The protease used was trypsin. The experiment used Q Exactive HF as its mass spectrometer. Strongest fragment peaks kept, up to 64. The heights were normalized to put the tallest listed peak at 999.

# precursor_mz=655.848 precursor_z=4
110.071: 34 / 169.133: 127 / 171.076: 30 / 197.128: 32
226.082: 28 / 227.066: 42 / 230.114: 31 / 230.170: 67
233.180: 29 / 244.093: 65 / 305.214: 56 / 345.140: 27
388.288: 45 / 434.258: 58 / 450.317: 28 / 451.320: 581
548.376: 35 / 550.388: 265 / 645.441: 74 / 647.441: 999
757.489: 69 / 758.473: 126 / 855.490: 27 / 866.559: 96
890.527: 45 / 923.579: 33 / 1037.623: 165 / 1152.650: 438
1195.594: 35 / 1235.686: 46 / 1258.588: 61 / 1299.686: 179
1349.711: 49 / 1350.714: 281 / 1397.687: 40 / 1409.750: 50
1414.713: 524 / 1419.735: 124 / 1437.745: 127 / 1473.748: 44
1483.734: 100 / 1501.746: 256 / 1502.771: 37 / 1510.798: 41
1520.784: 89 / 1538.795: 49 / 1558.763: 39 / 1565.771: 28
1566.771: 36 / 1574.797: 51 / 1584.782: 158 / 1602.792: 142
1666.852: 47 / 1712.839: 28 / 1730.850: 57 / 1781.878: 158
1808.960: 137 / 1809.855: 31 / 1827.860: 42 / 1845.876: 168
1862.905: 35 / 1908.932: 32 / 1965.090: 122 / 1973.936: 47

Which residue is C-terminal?
That is lysine (K).

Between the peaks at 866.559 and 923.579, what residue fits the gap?
The gap comes to 57.020. The residue that fits is glycine (G), residue mass 57.021.

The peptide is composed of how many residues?
It contains 15 residues.

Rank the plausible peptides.
[TMTpro]-EK[TMTpro]GNDM[Oxidation]DSTQDQPVK[TMTpro]
Posterior probability: 0.99
Could also be: none found

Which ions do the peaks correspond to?
169.133 PV-28 internal
197.128 PV internal
230.114 TQ internal
244.093 QD internal
305.214 whole tag
345.140 TQD internal
434.258 b1
451.320 y1
550.388 y2
647.441 y3
757.489 y4-18
758.473 y4-17
866.559 b2
890.527 y5
923.579 b3
1037.623 b4
1152.650 b5
1235.686 b6-64
1299.686 b6
1350.714 b7-64
1397.687 b7-17
1414.713 b7
1437.745 b8-64
1473.748 a8
1483.734 b8-18
1501.746 b8
1538.795 b9-64
1574.797 a9
1584.782 b9-18
1602.792 b9
1666.852 b10-64
1712.839 b10-18
1730.850 b10
1781.878 b11-64
1827.860 b11-18
1845.876 b11
1973.936 b12

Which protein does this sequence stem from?
Glycylpeptide N-tetradecanoyltransferase 1 (Nmt1, Q8K1Q0), residues 66 to 80.

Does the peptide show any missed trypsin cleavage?
The enzyme failed to cut after K2, giving a count of 1.

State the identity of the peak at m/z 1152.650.
The ion b5 gives the peak at m/z 1152.650; it corresponds to the first 5 residues (EKGND), charge 1+.

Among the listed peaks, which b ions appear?
b1, b2, b3, b4, b5, b6, b7, b8, b9, b10, b11 and b12.